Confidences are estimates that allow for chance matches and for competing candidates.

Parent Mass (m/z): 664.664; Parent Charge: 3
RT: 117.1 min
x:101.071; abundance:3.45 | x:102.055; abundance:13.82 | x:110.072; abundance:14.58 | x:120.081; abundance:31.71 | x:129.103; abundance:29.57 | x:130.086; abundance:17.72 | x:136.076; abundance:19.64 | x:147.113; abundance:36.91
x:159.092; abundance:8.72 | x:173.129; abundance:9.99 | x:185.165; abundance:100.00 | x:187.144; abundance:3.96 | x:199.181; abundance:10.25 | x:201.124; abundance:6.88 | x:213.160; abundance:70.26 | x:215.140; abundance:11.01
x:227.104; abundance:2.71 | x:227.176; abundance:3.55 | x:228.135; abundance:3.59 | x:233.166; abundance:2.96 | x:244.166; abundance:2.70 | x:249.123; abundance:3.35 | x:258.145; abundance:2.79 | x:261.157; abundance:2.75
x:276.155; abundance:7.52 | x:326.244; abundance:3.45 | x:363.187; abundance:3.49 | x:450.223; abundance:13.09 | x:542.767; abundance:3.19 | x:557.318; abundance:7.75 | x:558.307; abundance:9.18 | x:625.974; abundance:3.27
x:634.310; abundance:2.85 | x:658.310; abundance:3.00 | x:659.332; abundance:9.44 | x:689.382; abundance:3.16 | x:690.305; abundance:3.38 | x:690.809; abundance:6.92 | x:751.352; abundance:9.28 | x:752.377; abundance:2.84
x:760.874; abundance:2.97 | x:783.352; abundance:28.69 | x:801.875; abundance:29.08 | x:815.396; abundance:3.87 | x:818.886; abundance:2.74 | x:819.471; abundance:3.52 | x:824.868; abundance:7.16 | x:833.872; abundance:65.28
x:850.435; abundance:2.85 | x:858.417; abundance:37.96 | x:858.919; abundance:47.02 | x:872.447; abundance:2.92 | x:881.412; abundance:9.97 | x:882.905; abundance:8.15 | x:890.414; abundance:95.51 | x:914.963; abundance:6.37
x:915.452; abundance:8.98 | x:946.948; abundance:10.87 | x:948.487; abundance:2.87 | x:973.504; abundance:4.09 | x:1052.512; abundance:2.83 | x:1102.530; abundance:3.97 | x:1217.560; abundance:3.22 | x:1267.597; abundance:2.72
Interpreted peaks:
- y1 +K, 147.113
- y2 +E, 276.155
- y3 +S, 363.187
- y4 +S, 450.223
- y12²⁺, 690.305
- y13²⁺ +W, 783.352
- y14²⁺ +T, 833.872
- y15²⁺ +L, 890.414
- y16²⁺ +L, 946.948
- b2 +VL, 213.160
- b3 +L, 326.244
- b14²⁺, 815.396
- b15²⁺ +S, 858.919
- y1-H2O, 129.103
- y1-NH3, 130.086
- y2-H2O, 258.145
- y12-CH4SO²⁺, 658.310
- y13-CH4SO²⁺, 751.352
- y14-CH4SO²⁺, 801.875
- y14-H2O²⁺, 824.868
- y15-CH4SO²⁺, 858.417
- y15-H2O²⁺, 881.412
- y16-CH4SO²⁺, 914.963
- a2, 185.165
- LT-CO internal, 187.144
- LL-CO internal, 199.181
- LT internal, 215.140
- LL internal, 227.176
- LTWR internal, 557.318
- imm. E, 102.055
- imm. W, 159.092
Best hit: VLLTWRPVGM[Oxidation]EEDSSEK, probability 0.99
PTMs: oxidation on M10 | Chemical formula: C86H138N22O30S | Theoretical neutral mass: 1990.9670 Da | Matched intensity: 78% | Bond coverage: 9 of 16 | Protein match: Brefeldin A-inhibited guanine nucleotide-exchange protein 2 (ARFGEF2, Q9Y6D5) | Precursor neutral mass: 1990.970 Da | Residues whose order the peaks leave open: R6-D13

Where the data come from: The material is from Homo sapiens. Recorded for this sample: method: Q Exactive, LC-MS/MS. The data were collected using HCD fragmentation.